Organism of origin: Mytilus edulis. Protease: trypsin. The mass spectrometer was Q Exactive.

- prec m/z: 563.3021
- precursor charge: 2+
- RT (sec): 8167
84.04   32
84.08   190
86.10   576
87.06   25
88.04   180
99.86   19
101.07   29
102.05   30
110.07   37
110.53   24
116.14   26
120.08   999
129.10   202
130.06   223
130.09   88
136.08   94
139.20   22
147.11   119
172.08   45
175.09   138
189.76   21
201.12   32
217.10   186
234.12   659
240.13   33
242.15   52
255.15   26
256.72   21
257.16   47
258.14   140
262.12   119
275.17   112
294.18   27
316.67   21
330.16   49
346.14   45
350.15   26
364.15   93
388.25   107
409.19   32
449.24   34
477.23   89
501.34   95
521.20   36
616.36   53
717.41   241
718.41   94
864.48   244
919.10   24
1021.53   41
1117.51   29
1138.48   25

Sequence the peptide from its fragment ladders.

The 2+ precursor ion, m/z 563.3021, has neutral mass 1124.590 Da.

y ions, from the C-terminus, starting at water plus a proton (19.018):
y1 147.11: +128.09 = K
y2 275.17: +128.06 = Q
y3 388.25: +113.08 = L/I
y4 501.34: +113.09 = L/I
y5 616.36: +115.02 = D
y6 717.41: +101.05 = T
y7 864.48: +147.07 = F
Remainder from the last y ion to MH+: 261.12 = maybe F + N; order not shown

b series, N-terminal end first, starting from the mass of a proton (1.007):
b2 262.12: +261.11 = maybe F + N; order not shown
b3 409.19: +147.07 = F

Sequence with mass gaps: [261.11 Da]FTDLLQK. Mass does not tell L from I, so L stands for either.

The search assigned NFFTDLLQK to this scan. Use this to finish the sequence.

261.11: NF, 261.111 by calculation
Total: 1124.587 Da calculated, 1124.590 Da from the precursor.

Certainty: high
Assigned peaks: Imm-Q-17 84.04, Imm-K-17 84.08, Imm-L/I 86.10, a1 87.06, Imm-D 88.04, Imm-Q 101.07, Imm-F 120.08, y1-18 129.10, y1-17 130.09, y1 147.11, a2 234.12, LQ internal 242.15, y2-18 257.16, y2-17 258.14, b2 262.12, y2 275.17, TDL internal 330.16, FTD-18 internal 346.14, FTD internal 364.15, y3 388.25, b3 409.19, FTDL internal 477.23, y4 501.34, y5 616.36, y6 717.41, y7 864.48